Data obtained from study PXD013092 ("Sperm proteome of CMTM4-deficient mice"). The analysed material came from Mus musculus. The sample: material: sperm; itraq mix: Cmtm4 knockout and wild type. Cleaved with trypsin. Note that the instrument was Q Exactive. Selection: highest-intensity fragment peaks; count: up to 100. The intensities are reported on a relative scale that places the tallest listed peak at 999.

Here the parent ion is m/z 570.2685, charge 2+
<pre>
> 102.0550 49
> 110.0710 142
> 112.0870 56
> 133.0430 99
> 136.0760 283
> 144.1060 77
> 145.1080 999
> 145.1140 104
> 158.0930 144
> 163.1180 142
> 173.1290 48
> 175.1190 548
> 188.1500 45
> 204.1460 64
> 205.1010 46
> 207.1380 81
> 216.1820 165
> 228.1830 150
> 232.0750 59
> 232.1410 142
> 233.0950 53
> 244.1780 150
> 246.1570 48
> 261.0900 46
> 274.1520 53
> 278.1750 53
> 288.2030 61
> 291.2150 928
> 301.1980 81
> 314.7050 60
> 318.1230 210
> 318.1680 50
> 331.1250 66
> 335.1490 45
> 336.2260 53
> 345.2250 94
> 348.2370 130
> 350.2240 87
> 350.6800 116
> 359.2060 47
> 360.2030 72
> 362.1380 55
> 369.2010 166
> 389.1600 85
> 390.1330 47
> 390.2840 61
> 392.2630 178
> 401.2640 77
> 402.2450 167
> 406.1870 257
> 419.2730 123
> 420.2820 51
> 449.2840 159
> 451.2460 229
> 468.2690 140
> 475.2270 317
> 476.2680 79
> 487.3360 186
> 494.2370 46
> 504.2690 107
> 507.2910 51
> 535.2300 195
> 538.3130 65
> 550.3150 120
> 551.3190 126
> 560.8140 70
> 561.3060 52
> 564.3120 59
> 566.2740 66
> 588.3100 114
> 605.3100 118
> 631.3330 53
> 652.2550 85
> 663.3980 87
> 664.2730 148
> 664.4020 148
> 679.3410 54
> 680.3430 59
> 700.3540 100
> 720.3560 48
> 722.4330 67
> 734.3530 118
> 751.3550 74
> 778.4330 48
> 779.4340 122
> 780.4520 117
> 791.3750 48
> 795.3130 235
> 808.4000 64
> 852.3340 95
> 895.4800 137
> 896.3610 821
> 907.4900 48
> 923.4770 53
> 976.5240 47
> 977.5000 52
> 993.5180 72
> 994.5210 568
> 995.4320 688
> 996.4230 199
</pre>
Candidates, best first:
1. (itraq4)-VTMEEAC(cam)R, high
Molecular formula: C42[13C]3H78N13[15N]O16S2; Calculated mass: 1138.5233 Da; Precursor mass error: -0.7 ppm; Backbone bonds with an ion: 7 of 7; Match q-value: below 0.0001; Taxon: Mus musculus; Precursor neutral mass: 1138.522 Da
Peak labels:
102.0550  imm E
112.0870  imm R-NH3
133.0430  imm C(cam)
145.1080  tag ion
158.0930  y1-NH3
175.1190  y1
216.1820  a1
244.1780  b1
318.1230  y2-NH3
335.1490  y2
345.2250  b2
362.1380  int. TME
389.1600  y3-NH3
390.1330  int. MEE
406.1870  y3
476.2680  b3
535.2300  y4
605.3100  b4
664.2730  y5
734.3530  b5
795.3130  y6
896.3610  y7